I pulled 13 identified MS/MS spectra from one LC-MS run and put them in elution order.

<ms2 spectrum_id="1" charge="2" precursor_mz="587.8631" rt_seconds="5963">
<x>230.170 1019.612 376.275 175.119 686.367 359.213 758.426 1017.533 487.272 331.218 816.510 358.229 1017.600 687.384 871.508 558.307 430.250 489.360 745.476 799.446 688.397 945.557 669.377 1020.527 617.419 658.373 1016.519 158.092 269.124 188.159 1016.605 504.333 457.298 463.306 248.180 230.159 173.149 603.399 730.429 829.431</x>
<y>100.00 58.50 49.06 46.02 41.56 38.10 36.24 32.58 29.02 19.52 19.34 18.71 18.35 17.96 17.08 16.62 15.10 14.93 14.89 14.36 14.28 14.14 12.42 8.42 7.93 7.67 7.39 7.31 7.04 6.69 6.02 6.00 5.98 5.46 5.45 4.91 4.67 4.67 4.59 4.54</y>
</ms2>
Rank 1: [TMT6plex]-EAGAQLK[TMT6plex] (almost certain, 99%)
Mods: a TMT 6/10/11-plex tag on the N-terminus and a TMT 6/10/11-plex tag on K7; Mass error: -0.6 ppm; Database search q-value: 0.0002
Peak identities:
| m/z | ion |
|---|---|
| 376.275 | y1 |
| 489.360 | y2 |
| 617.419 | y3 |
| 745.476 | y5 |
| 816.510 | y6 |
| 359.213 | b1 |
| 430.250 | b2 |
| 487.272 | b3 |
| 558.307 | b4 |
| 686.367 | b5 |
| 799.446 | b6 |
| 331.218 | a1 |
| 658.373 | a5 |
| 230.170 | tag ion |

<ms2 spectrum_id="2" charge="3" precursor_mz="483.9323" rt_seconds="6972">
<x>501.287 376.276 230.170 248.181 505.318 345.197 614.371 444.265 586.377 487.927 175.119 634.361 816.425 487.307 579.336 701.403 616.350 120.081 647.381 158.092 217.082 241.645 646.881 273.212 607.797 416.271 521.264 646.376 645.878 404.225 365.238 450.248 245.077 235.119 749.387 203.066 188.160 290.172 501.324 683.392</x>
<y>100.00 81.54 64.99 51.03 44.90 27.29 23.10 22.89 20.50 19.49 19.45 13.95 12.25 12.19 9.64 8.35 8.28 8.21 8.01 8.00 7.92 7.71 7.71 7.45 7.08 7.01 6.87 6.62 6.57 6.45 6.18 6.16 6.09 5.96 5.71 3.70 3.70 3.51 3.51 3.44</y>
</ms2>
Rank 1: [TMT6plex]-DVGLSDEEK[TMT6plex] (almost certain, 99%)
Mods: a TMT 6/10/11-plex tag on the N-terminus and a TMT 6/10/11-plex tag on K9; Mass error: -0.9 ppm; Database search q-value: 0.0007
Peak identities:
| m/z | ion |
|---|---|
| 376.276 | y1 |
| 505.318 | y2 |
| 634.361 | y3 |
| 749.387 | y4 |
| 345.197 | b1 |
| 444.265 | b2 |
| 501.287 | b3 |
| 614.371 | b4 |
| 701.403 | b5 |
| 816.425 | b6 |
| 487.307 | y2-H2O |
| 616.350 | y3-H2O |
| 683.392 | b5-H2O |
| 416.271 | a2 |
| 586.377 | a4 |
| 203.066 | internal SD |
| 217.082 | internal DE-CO |
| 245.077 | internal DE |
| 230.170 | tag ion |

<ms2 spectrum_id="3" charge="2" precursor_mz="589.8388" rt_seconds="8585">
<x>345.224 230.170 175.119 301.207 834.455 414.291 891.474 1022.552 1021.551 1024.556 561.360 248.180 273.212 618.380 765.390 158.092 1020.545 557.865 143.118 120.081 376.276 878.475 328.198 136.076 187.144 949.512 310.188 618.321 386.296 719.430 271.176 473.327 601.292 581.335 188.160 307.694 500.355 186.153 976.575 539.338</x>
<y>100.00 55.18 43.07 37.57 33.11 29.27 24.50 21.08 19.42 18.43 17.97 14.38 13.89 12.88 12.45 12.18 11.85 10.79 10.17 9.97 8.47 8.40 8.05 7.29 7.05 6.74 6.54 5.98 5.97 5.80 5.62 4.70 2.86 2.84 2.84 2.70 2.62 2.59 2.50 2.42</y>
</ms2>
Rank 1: [TMT6plex]-ALFGTDGIR (almost certain, 99%)
Mods: a TMT 6/10/11-plex tag on the N-terminus; Mass error: -2.3 ppm; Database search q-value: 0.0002
Peak identities:
| m/z | ion |
|---|---|
| 175.119 | y1 |
| 345.224 | y3 |
| 618.321 | y6 |
| 765.390 | y7 |
| 878.475 | y8 |
| 301.207 | b1 |
| 414.291 | b2 |
| 561.360 | b3 |
| 618.380 | b4 |
| 719.430 | b5 |
| 834.455 | b6 |
| 891.474 | b7 |
| 158.092 | y1-NH3 |
| 271.176 | y2-NH3 |
| 328.198 | y3-NH3 |
| 601.292 | y6-NH3 |
| 273.212 | a1 |
| 386.296 | a2 |
| 120.081 | immonium F |
| 230.170 | tag ion |

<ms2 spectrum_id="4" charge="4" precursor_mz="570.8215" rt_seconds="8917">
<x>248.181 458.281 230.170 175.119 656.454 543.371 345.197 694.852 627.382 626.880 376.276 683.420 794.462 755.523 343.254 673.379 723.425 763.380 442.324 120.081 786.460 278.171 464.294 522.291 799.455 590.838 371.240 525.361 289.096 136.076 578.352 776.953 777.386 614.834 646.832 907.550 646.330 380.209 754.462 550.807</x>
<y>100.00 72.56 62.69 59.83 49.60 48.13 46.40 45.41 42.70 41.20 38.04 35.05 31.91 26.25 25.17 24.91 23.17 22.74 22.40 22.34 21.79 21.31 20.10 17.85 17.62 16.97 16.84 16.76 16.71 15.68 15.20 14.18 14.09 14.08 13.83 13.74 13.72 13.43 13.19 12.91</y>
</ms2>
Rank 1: [TMT6plex]-LVTLVHC[Carbamidomethyl]QLVEEEGRIR (almost certain, 99%)
Mods: a TMT 6/10/11-plex tag on the N-terminus and carbamidomethylation on C7; Mass error: -2.4 ppm; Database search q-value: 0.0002
Peak identities:
| m/z | ion |
|---|---|
| 175.119 | y1 |
| 380.209 | y6++ |
| 550.807 | y9++ |
| 614.834 | y10++ |
| 694.852 | y11++ |
| 763.380 | y12++ |
| 343.254 | b1 |
| 442.324 | b2 |
| 543.371 | b3 |
| 656.454 | b4 |
| 755.523 | b5 |
| 590.838 | b8++ |
| 525.361 | b3-H2O |
| 230.170 | tag ion |

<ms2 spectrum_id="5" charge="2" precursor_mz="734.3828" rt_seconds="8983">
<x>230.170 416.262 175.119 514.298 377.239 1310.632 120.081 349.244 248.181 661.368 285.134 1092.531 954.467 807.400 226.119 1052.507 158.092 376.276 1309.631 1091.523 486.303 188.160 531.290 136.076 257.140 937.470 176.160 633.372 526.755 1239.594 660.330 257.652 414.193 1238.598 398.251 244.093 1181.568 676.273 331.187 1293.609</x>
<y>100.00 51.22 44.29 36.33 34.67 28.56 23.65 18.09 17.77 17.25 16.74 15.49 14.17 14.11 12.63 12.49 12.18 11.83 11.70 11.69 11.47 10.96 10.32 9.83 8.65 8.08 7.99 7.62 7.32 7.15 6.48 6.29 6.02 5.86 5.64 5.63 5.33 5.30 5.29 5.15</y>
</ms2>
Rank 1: [TMT6plex]-FHFFEDQLR (almost certain, 99%)
Mods: a TMT 6/10/11-plex tag on the N-terminus; Mass error: +0.1 ppm; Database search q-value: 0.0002
Peak identities:
| m/z | ion |
|---|---|
| 175.119 | y1 |
| 416.262 | y3 |
| 531.290 | y4 |
| 660.330 | y5 |
| 807.400 | y6 |
| 954.467 | y7 |
| 1091.523 | y8 |
| 377.239 | b1 |
| 514.298 | b2 |
| 661.368 | b3 |
| 937.470 | b5 |
| 1052.507 | b6 |
| 526.755 | b6++ |
| 158.092 | y1-NH3 |
| 398.251 | y3-H2O |
| 257.140 | y4-H2O++ |
| 349.244 | a1 |
| 486.303 | a2 |
| 633.372 | a3 |
| 244.093 | internal DQ |
| 285.134 | internal HF |
| 120.081 | immonium F |
| 230.170 | tag ion |
| 1092.531 | y8 13C |

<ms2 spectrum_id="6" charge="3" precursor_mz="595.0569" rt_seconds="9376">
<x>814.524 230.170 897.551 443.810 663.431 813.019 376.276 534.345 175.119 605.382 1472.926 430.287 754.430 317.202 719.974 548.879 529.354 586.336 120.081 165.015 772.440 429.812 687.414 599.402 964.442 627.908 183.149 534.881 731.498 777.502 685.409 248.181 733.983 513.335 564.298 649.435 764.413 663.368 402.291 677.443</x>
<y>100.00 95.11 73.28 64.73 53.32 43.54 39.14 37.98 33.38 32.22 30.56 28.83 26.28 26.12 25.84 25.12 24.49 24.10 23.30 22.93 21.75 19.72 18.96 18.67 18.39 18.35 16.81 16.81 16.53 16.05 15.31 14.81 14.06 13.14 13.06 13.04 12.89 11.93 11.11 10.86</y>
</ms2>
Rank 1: [TMT6plex]-SLVK[TMT6plex]PITQLLGR (almost certain, 99%)
Mods: a TMT 6/10/11-plex tag on the N-terminus and a TMT 6/10/11-plex tag on K4; Mass error: -0.5 ppm; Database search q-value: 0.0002
Peak identities:
| m/z | ion |
|---|---|
| 175.119 | y1 |
| 687.414 | y6 |
| 897.551 | y8 |
| 627.908 | y9++ |
| 677.443 | y10++ |
| 733.983 | y11++ |
| 317.202 | b1 |
| 430.287 | b2 |
| 529.354 | b3 |
| 443.810 | b4++ |
| 548.879 | b6++ |
| 599.402 | b7++ |
| 663.431 | b8++ |
| 719.974 | b9++ |
| 402.291 | a2 |
| 230.170 | tag ion |

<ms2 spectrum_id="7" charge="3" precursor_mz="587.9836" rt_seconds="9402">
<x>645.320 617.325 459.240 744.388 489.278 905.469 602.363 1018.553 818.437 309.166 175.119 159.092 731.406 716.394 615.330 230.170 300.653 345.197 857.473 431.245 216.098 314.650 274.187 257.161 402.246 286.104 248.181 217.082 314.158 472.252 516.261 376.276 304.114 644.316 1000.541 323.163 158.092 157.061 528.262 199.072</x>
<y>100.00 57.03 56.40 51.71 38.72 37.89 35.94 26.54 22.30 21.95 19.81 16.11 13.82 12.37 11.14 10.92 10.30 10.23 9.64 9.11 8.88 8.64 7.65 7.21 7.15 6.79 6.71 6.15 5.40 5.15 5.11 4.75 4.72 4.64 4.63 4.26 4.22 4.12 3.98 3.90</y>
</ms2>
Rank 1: [TMT6plex]-DNWVLSSEISQVR (almost certain, 99%)
Mods: a TMT 6/10/11-plex tag on the N-terminus; Mass error: +1.7 ppm; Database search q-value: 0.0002
Peak identities:
| m/z | ion |
|---|---|
| 175.119 | y1 |
| 274.187 | y2 |
| 402.246 | y3 |
| 489.278 | y4 |
| 602.363 | y5 |
| 731.406 | y6 |
| 818.437 | y7 |
| 905.469 | y8 |
| 1018.553 | y9 |
| 345.197 | b1 |
| 459.240 | b2 |
| 645.320 | b3 |
| 744.388 | b4 |
| 857.473 | b5 |
| 158.092 | y1-NH3 |
| 257.161 | y2-NH3 |
| 472.252 | y4-NH3 |
| 1000.541 | y9-H2O |
| 431.245 | a2 |
| 617.325 | a3 |
| 716.394 | a4 |
| 199.072 | internal SE-H2O |
| 216.098 | internal SQ |
| 217.082 | internal SE |
| 286.104 | internal SSE-H2O |
| 304.114 | internal SSE |
| 159.092 | immonium W |
| 230.170 | tag ion |

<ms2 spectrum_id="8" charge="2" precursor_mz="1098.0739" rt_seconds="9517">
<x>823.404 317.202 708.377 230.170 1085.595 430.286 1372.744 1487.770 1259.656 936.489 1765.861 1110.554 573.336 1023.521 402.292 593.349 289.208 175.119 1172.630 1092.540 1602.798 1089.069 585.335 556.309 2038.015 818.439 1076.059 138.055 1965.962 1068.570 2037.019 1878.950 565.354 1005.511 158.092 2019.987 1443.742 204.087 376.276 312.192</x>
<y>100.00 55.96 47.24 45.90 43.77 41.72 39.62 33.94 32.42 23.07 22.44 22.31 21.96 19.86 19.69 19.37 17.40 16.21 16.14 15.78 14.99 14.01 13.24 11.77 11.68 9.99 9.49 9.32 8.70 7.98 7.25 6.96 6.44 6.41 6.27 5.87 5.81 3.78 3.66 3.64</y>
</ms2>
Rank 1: [TMT6plex]-SIYDDISSPGLGSTPLTSR (almost certain, 99%)
Mods: a TMT 6/10/11-plex tag on the N-terminus; Mass error: +0.6 ppm; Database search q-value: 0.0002
Peak identities:
| m/z | ion |
|---|---|
| 175.119 | y1 |
| 573.336 | y5 |
| 818.439 | y8 |
| 1085.595 | y11 |
| 1172.630 | y12 |
| 1259.656 | y13 |
| 1372.744 | y14 |
| 1487.770 | y15 |
| 1602.798 | y16 |
| 1765.861 | y17 |
| 1878.950 | y18 |
| 317.202 | b1 |
| 430.286 | b2 |
| 593.349 | b3 |
| 708.377 | b4 |
| 823.404 | b5 |
| 936.489 | b6 |
| 1023.521 | b7 |
| 1110.554 | b8 |
| 158.092 | y1-NH3 |
| 556.309 | y5-NH3 |
| 1068.570 | y11-NH3 |
| 1005.511 | b7-H2O |
| 1092.540 | b8-H2O |
| 289.208 | a1 |
| 402.292 | a2 |
| 565.354 | a3 |
| 1089.069 | precursor-H2O++ |
| 312.192 | internal TPL |
| 230.170 | tag ion |

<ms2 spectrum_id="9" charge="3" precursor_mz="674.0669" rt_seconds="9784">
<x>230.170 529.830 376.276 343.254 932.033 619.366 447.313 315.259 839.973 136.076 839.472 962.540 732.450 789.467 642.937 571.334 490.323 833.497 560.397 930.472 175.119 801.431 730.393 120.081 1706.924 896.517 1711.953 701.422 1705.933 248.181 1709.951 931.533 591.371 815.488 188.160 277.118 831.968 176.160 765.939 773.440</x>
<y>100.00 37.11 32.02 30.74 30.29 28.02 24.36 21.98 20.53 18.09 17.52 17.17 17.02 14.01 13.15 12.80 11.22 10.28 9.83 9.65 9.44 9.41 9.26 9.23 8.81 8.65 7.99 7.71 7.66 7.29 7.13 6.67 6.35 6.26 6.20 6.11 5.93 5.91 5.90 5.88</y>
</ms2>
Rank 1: [TMT6plex]-IFELTELRDNLAK[TMT6plex] (almost certain, 99%)
Mods: a TMT 6/10/11-plex tag on the N-terminus and a TMT 6/10/11-plex tag on K13; Mass error: +0.9 ppm; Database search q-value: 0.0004
Peak identities:
| m/z | ion |
|---|---|
| 376.276 | y1 |
| 447.313 | y2 |
| 560.397 | y3 |
| 789.467 | y5 |
| 529.830 | y7++ |
| 701.422 | y10++ |
| 765.939 | y11++ |
| 839.472 | y12++ |
| 343.254 | b1 |
| 490.323 | b2 |
| 619.366 | b3 |
| 732.450 | b4 |
| 833.497 | b5 |
| 962.540 | b6 |
| 815.488 | b5-H2O |
| 315.259 | a1 |
| 591.371 | a3 |
| 277.118 | internal FE |
| 120.081 | immonium F |
| 230.170 | tag ion |
| 839.973 | y12++ 13C |

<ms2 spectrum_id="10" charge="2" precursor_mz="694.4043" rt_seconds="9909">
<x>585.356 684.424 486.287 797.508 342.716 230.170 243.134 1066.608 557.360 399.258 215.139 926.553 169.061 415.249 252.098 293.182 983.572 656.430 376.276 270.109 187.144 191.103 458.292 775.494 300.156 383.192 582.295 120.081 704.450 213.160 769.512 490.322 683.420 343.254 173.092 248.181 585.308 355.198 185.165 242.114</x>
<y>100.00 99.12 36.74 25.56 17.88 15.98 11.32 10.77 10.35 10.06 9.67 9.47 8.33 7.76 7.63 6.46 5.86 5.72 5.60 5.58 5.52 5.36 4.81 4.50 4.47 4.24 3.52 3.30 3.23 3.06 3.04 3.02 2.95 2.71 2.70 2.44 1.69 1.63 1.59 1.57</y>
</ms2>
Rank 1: [TMT6plex]-GGAAVVLEGTLTA (almost certain, 99%)
Mods: a TMT 6/10/11-plex tag on the N-terminus; Mass error: +1.4 ppm; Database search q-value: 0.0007
Peak identities:
| m/z | ion |
|---|---|
| 191.103 | y2 |
| 415.249 | b3 |
| 486.287 | b4 |
| 585.356 | b5 |
| 684.424 | b6 |
| 797.508 | b7 |
| 926.553 | b8 |
| 983.572 | b9 |
| 173.092 | y2-H2O |
| 1066.608 | b10-H2O |
| 458.292 | a4 |
| 557.360 | a5 |
| 656.430 | a6 |
| 769.512 | a7 |
| 185.165 | internal VL-CO |
| 187.144 | internal TL-CO |
| 213.160 | internal VL |
| 215.139 | internal TL |
| 243.134 | internal LE |
| 300.156 | internal LEG |
| 230.170 | tag ion |

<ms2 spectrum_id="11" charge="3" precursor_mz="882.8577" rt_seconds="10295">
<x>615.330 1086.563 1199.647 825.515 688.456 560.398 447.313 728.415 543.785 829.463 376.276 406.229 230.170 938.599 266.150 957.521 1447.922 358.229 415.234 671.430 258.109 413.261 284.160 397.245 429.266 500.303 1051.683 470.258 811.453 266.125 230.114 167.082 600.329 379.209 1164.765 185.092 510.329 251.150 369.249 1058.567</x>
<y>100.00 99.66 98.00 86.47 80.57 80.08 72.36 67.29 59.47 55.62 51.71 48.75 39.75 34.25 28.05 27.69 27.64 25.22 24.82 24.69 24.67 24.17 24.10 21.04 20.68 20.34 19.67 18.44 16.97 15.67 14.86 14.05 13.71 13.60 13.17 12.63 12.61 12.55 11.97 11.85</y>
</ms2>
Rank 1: [TMT6plex]-QAADLTQELPSVLLLHQLAK[TMT6plex] (almost certain, 99%)
Mods: a TMT 6/10/11-plex tag on the N-terminus and a TMT 6/10/11-plex tag on K20; Mass error: -0.3 ppm; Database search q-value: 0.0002
Peak identities:
| m/z | ion |
|---|---|
| 376.276 | y1 |
| 447.313 | y2 |
| 560.398 | y3 |
| 688.456 | y4 |
| 825.515 | y5 |
| 413.261 | y5++ |
| 938.599 | y6 |
| 1051.683 | y7 |
| 1164.765 | y8 |
| 1447.922 | y11 |
| 358.229 | b1 |
| 429.266 | b2 |
| 500.303 | b3 |
| 615.330 | b4 |
| 728.415 | b5 |
| 829.463 | b6 |
| 957.521 | b7 |
| 1086.563 | b8 |
| 1199.647 | b9 |
| 671.430 | y4-NH3 |
| 811.453 | b6-H2O |
| 1058.567 | a8 |
| 167.082 | internal PS-H2O |
| 185.092 | internal PS |
| 230.114 | internal TQ |
| 251.150 | internal LH |
| 258.109 | internal QE |
| 266.125 | internal HQ |
| 266.150 | internal PSV-H2O |
| 284.160 | internal PSV |
| 379.209 | internal LHQ |
| 397.245 | internal LPSV |
| 510.329 | internal PSVLL |
| 230.170 | tag ion |

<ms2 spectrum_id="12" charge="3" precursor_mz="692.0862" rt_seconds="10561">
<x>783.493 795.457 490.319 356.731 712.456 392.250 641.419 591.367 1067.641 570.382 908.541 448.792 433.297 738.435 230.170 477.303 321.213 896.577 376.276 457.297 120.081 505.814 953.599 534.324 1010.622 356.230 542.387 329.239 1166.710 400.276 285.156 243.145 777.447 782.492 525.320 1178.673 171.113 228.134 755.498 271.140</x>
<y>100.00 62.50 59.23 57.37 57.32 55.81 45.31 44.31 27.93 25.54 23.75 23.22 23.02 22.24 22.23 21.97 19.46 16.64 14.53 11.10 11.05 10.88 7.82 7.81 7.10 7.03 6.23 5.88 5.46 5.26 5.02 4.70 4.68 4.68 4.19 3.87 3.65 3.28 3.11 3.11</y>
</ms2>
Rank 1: [TMT6plex]-VAGIAAALGGGVLGFTGGK[TMT6plex] (almost certain, 99%)
Mods: a TMT 6/10/11-plex tag on the N-terminus and a TMT 6/10/11-plex tag on K19; Mass error: +0.8 ppm; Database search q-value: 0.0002
Peak identities:
| m/z | ion |
|---|---|
| 376.276 | y1 |
| 433.297 | y2 |
| 490.319 | y3 |
| 591.367 | y4 |
| 738.435 | y5 |
| 795.457 | y6 |
| 908.541 | y7 |
| 1178.673 | y11 |
| 329.239 | b1 |
| 400.276 | b2 |
| 457.297 | b3 |
| 570.382 | b4 |
| 641.419 | b5 |
| 712.456 | b6 |
| 783.493 | b7 |
| 896.577 | b8 |
| 953.599 | b9 |
| 1010.622 | b10 |
| 1067.641 | b11 |
| 1166.710 | b12 |
| 777.447 | y6-H2O |
| 542.387 | a4 |
| 755.498 | a7 |
| 171.113 | internal GI |
| 228.134 | internal LGG |
| 271.140 | internal GGGV |
| 285.156 | internal LGGG |
| 120.081 | immonium F |
| 230.170 | tag ion |

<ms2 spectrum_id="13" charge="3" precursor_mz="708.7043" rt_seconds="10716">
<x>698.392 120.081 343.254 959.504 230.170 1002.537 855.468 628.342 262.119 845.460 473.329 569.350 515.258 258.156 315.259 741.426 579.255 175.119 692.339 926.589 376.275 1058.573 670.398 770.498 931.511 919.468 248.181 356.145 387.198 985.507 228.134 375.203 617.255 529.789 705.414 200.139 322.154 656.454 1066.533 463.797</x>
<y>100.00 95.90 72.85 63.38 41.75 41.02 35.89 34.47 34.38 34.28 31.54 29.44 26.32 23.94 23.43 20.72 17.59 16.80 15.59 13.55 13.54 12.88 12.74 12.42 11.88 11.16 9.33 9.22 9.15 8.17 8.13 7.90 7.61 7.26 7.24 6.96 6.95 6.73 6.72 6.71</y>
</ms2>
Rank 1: [TMT6plex]-IPEEFNVFNLIQEM[Oxidation]R (almost certain, 99%)
Mods: a TMT 6/10/11-plex tag on the N-terminus and oxidation on M14; Mass error: -0.6 ppm; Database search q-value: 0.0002
Peak identities:
| m/z | ion |
|---|---|
| 175.119 | y1 |
| 322.154 | y2 |
| 579.255 | y4 |
| 692.339 | y5 |
| 919.468 | y7 |
| 1066.533 | y8 |
| 343.254 | b1 |
| 569.350 | b3 |
| 698.392 | b4 |
| 845.460 | b5 |
| 959.504 | b6 |
| 1058.573 | b7 |
| 258.156 | y2-CH4SO |
| 387.198 | y3-CH4SO |
| 515.258 | y4-CH4SO |
| 628.342 | y5-CH4SO |
| 741.426 | y6-CH4SO |
| 855.468 | y7-CH4SO |
| 1002.537 | y8-CH4SO |
| 315.259 | a1 |
| 670.398 | a4 |
| 931.511 | a6 |
| 200.139 | internal NL-CO |
| 228.134 | internal NL |
| 262.119 | internal FN |
| 356.145 | internal PEE |
| 375.203 | internal FNL |
| 617.255 | internal PEEFN |
| 120.081 | immonium F |
| 230.170 | tag ion |

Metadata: The biological source of the sample is Homo sapiens. The sample: material: lung tissue; clinical group: never-smoker lung adenocarcinoma without EGFR or ALK alteration; extract: tryptic peptides, high-pH reversed-phase fraction, global proteome; fraction: 13. The digestion used trypsin. The peptide ions were fragmented by HCD; the mass spectrometer was Q Exactive.